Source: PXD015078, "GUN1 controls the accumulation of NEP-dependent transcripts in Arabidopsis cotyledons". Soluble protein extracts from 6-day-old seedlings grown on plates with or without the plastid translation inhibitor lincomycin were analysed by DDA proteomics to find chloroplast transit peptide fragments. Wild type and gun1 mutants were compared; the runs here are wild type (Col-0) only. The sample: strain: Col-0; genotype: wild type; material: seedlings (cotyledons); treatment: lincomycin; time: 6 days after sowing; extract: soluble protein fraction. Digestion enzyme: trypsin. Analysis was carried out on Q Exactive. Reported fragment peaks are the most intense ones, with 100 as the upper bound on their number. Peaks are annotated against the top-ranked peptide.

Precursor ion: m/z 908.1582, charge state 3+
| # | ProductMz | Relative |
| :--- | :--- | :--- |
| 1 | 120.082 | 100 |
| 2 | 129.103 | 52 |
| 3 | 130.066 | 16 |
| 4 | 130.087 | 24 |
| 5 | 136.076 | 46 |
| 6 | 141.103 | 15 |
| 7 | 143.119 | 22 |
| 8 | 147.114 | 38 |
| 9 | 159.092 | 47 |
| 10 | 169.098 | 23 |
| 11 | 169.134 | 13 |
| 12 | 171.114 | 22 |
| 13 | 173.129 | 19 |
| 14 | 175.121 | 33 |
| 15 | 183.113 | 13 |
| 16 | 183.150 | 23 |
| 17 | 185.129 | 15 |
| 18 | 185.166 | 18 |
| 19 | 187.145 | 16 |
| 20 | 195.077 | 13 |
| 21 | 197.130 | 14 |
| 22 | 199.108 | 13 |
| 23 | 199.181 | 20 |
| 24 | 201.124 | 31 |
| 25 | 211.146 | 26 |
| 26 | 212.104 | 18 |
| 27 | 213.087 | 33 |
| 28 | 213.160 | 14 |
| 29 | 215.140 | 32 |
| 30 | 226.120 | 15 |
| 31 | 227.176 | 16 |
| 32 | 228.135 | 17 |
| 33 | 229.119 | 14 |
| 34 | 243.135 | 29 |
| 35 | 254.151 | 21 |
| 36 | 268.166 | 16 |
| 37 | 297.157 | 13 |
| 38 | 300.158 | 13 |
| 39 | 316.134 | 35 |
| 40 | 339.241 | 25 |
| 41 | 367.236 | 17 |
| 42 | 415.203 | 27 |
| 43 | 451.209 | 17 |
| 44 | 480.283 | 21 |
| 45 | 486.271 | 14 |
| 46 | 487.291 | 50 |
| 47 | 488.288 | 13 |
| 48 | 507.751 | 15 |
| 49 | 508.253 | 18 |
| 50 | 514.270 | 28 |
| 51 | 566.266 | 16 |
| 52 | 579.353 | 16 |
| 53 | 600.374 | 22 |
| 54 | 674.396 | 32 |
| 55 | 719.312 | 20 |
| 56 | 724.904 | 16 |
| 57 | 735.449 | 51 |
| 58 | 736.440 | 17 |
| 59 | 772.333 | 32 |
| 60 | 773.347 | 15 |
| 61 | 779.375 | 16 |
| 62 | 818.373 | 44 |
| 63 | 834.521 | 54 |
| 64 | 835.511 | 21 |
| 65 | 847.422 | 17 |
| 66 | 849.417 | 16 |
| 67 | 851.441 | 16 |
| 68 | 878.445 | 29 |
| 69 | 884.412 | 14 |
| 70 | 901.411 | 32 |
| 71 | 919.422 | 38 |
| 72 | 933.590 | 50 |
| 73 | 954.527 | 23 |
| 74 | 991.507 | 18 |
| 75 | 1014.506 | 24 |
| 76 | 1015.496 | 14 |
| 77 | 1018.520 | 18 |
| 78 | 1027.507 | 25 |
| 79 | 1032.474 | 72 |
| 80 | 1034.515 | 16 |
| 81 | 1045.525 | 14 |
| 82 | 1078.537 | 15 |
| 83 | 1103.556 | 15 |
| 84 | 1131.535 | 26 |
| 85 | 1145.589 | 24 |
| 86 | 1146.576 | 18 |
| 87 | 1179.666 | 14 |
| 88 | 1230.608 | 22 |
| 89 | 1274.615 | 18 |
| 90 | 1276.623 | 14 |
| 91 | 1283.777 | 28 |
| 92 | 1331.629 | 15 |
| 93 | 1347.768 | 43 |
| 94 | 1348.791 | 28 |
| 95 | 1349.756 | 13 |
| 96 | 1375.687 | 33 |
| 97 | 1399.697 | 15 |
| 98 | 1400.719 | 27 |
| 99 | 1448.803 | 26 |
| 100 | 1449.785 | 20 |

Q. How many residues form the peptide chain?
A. The peptide has 25 residues.

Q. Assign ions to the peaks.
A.
* 147.114 = y1
* 480.283 = y4
* 579.353 = y5
* 735.449 = y7
* 834.521 = y8
* 933.590 = y9
* 1179.666 = y11
* 1347.768 = y13
* 674.396 = y13^2+
* 1448.803 = y14
* 724.904 = y14^2+
* 719.312 = b6
* 818.373 = b7
* 919.422 = b8
* 1145.589 = b10
* 1274.615 = b11
* 1375.687 = b12
* 129.103 = y1-H2O
* 130.087 = y1-NH3
* 1283.777 = y13-CH4SO
* 901.411 = b8-H2O
* 451.209 = b8-H2O^2+
* 1014.506 = b9-H2O
* 1015.496 = b9-NH3
* 507.751 = b9-H2O^2+
* 1230.608 = b23-NH3^2+
* 300.158 = internal EAV
* 316.134 = internal PAM[+15.9949]
* 415.203 = internal PAM[+15.9949]V
* 514.270 = internal PAM[+15.9949]VV
* 136.076 = imm. Y
* 508.253 = b9-H2O^2+ isotope

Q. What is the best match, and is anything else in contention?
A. KETC[+57.0215]EAVTIIETPAM[+15.9949]VVVGVVAYVK, 99%